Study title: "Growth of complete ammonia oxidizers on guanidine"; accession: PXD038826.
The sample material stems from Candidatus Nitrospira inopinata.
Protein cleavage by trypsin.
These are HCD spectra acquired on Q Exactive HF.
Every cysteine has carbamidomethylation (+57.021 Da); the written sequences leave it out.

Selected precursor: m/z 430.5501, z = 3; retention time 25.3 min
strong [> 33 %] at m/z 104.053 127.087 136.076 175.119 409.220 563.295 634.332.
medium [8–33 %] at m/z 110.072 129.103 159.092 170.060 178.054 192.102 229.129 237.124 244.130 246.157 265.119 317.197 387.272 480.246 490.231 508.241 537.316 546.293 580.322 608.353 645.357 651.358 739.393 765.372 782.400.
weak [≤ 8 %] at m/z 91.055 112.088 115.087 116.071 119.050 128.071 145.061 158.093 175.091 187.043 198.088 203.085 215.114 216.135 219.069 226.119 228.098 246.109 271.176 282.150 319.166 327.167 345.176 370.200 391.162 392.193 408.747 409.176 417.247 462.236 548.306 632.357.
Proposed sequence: YTSGVMAK[Carbamyl]YAR
Estimated probability: 90%
Runners-up: none found
Modifications: carbamylation on K8
Elemental formula: C56H88N16O17S
Theoretical neutral mass: 1288.6234 Da
Intensity explained: 63%
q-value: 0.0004
Observed mass: 1288.628 Da
Peak identities:
* 175.12 = y1
* 246.16 = y2
* 409.22 = y3
* 580.32 = y4
* 651.36 = y5
* 782.40 = y6
* 265.12 = b2
* 409.18 = b4
* 508.24 = b5
* 158.09 = y1-NH3
* 229.13 = y2-NH3
* 392.19 = y3-NH3
* 563.30 = y4-NH3
* 282.15 = y4-NH3(2+)
* 634.33 = y5-NH3
* 765.37 = y6-NH3
* 391.16 = b4-H2O
* 490.23 = b5-H2O
* 237.12 = a2
* 480.25 = a5
* 145.06 = SG internal
* 175.09 = MA-CO internal
* 203.09 = MA internal
* 226.12 = SGV-H2O internal
* 228.10 = TSG-H2O internal
* 244.13 = SGV internal
* 246.11 = TSG internal
* 345.18 = TSGV internal
* 104.05 = M immonium
* 112.09 = R-NH3 immonium
* 136.08 = Y immonium